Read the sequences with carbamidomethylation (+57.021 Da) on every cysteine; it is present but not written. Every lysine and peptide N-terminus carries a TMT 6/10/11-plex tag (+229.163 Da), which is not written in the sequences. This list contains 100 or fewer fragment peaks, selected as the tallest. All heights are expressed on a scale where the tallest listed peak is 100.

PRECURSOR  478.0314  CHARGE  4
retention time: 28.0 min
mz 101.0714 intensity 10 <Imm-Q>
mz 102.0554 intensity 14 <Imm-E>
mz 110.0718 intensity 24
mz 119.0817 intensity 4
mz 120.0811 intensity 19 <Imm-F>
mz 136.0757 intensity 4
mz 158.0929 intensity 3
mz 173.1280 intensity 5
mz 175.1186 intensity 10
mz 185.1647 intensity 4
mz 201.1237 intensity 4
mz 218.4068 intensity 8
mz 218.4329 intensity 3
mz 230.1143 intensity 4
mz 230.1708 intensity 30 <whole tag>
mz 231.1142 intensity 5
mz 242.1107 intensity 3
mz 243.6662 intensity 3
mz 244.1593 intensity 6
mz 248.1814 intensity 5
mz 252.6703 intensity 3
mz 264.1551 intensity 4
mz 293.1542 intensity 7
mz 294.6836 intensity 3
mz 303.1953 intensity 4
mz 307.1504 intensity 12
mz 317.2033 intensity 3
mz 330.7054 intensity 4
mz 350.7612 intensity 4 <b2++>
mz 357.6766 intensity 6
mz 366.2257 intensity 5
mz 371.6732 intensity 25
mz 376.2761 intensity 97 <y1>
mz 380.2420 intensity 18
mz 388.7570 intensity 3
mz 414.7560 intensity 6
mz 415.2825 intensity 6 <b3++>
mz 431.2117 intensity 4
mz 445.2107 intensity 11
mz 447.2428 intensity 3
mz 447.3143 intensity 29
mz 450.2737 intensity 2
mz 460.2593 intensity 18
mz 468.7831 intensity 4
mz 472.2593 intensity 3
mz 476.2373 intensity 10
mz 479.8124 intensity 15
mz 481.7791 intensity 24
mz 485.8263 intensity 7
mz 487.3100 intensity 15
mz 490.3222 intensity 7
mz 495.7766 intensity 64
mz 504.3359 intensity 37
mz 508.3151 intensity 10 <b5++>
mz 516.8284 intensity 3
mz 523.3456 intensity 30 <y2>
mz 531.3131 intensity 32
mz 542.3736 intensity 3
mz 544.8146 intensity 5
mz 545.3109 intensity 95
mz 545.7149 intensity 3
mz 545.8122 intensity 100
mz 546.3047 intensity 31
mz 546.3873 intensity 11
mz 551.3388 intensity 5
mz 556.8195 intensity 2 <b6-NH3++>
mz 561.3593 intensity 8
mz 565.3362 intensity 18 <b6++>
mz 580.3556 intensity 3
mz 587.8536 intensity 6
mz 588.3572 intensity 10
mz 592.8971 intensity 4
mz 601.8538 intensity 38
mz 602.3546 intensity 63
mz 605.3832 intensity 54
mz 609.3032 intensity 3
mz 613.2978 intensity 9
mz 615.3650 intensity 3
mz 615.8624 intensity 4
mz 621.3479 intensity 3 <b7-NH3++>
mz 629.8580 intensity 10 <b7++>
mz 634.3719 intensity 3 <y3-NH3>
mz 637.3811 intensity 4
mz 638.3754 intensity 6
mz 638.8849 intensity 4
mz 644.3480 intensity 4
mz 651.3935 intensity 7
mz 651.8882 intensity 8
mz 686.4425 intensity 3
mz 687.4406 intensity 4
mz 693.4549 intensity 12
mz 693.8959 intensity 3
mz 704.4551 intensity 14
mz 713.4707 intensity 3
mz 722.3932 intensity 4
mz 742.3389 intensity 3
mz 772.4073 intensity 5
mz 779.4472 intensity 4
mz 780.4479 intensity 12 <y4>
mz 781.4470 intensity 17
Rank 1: LKEEGNEQFK, 99%
Modifications: only the fixed ones; Molecular formula: C77[13C]12H144N17[15N]3O25; Calculated mass: 1908.0925 Da; Matched intensity: 20%; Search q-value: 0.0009; Species: Rattus norvegicus; Order not shown by the fragments: L1-K2, E4-G5
Likely also present: MDHEFVAK/3 at m/z 478.93, with 447.3143 y2 | 476.2373 b2 | 546.3873 y3 | 613.2978 b3 | 693.4549 y4 | 742.3389 b4

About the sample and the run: The sample was taken from Rattus norvegicus. Sample conditions: material: adenohypophysis; multiplexed conditions: negative control and GnRH (gonadorelin) treated. enzyme=trypsin. Fragmentation: HCD; instrument: Q Exactive HF.